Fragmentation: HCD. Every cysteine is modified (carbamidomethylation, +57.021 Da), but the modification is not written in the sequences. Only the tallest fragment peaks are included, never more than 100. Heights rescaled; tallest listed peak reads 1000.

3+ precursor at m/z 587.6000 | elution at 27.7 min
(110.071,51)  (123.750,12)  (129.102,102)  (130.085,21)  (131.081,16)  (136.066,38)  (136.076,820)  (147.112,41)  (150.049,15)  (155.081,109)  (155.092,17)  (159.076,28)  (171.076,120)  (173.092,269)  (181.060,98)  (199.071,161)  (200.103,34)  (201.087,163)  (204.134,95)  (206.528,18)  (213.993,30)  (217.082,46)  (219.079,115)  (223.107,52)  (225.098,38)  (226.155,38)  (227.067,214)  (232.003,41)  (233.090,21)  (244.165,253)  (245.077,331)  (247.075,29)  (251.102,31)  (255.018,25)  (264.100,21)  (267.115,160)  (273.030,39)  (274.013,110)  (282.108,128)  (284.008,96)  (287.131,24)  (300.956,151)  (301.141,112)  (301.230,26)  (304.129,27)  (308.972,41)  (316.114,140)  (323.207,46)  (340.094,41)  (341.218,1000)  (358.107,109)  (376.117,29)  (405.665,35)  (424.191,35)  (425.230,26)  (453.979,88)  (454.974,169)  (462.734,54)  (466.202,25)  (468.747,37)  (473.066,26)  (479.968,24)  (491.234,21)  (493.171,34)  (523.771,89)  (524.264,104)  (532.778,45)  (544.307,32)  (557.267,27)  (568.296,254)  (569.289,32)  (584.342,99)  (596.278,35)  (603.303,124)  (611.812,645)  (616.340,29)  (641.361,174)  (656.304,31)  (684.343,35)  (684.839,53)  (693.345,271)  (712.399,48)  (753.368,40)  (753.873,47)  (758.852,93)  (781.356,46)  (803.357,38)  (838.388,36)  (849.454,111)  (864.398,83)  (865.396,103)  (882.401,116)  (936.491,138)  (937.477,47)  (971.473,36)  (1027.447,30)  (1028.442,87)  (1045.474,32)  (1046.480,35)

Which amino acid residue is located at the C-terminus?
K, that is, lysine.

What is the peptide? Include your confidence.
1. EDMYSAQSHQAATPPK (99%)

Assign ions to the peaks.
341.218: y3; 136.076: imm(Y); 611.812: y12^2; 245.077: b2; 693.345: y13^2; 173.092: internal AT; 568.296: y11^2; 244.165: y2; 227.067: b2-H2O; 936.491: y9; 603.303: y12-NH3^2; 219.079: internal DM-CO; 849.454: y8; 358.107: b3-H2O; 155.081: internal AT-H2O; 524.264: y10-NH3^2; 129.102: y1-H2O; 584.342: y6; 758.852: y14^2; 523.771: y10-H2O^2; 684.839: y13-NH3^2; 223.107: internal YS-CO; 110.071: imm(H); 712.399: y7; 323.207: y3-H2O; 217.082: a2; 532.778: y10^2; 147.112: y1; 225.098: internal SH; 226.155: y2-H2O; 468.747: y9^2; 684.343: y13-H2O^2; 424.191: internal AQSH; 200.103: internal AQ; 251.102: internal YS; 376.117: b3; 247.075: internal DM; 159.076: internal SA; 425.230: y8^2; 130.085: y1-NH3; 233.090: internal YS-H2O; 131.081: internal SA-CO

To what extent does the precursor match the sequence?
-3.1 ppm, based on a calculated m/z of 587.6018.

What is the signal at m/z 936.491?
m/z 936.491 is labelled y9, which refers to the last 9 residues (SHQAATPPK), charge 1+.